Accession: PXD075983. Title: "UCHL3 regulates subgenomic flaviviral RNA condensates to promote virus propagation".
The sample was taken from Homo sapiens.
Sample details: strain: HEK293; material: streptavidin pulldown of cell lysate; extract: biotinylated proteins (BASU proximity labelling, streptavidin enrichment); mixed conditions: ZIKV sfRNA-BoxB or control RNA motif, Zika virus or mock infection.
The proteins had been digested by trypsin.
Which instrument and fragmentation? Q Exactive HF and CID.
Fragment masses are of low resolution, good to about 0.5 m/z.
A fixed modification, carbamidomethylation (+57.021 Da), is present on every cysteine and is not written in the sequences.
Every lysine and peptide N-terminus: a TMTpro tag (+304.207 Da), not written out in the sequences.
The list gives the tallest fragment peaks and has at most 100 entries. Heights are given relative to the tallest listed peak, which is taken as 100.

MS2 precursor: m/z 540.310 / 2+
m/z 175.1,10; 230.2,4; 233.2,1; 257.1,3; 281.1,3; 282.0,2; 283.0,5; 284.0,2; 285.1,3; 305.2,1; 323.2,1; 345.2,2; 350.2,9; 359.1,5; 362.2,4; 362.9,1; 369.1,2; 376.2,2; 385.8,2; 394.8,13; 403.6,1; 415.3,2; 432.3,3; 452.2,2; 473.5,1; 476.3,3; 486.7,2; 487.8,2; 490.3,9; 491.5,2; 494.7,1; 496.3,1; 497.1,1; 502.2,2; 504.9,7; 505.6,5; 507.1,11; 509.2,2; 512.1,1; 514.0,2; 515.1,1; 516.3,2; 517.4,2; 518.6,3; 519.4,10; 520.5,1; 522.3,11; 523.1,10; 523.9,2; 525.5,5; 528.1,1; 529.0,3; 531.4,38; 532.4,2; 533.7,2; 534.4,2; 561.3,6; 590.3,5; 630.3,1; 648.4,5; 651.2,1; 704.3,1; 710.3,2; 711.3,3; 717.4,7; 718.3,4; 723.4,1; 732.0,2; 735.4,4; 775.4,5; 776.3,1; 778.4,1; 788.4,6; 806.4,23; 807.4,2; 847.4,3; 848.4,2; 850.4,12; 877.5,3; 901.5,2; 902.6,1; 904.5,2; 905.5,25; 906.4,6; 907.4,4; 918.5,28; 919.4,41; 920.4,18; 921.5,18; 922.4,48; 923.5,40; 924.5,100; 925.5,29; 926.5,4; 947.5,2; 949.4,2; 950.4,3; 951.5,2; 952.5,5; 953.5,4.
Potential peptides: {"GQASSAVR": 0.99}
PTMs: only the fixed ones; Theoretical neutral mass: 1078.6056 Da; Matched intensity: 24%; Cleavages seen: 7 of 7; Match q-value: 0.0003; Protein's organism: Homo sapiens; Order not shown by the fragments: none
Peak annotations: y1 at 175.1, y2-NH3 at 257.1, b1 at 362.2, y4 at 432.3, b2 at 490.3, y5 at 519.4, y5 13C at 520.5, prec-H2O^2+ at 531.4, b3 at 561.3, y6 at 590.3, b4 at 648.4, b5-H2O at 717.4, b5 at 735.4, b6-H2O at 788.4, b6 at 806.4, b6 13C at 807.4, a7 at 877.5, b7 at 905.5, b7 13C at 906.4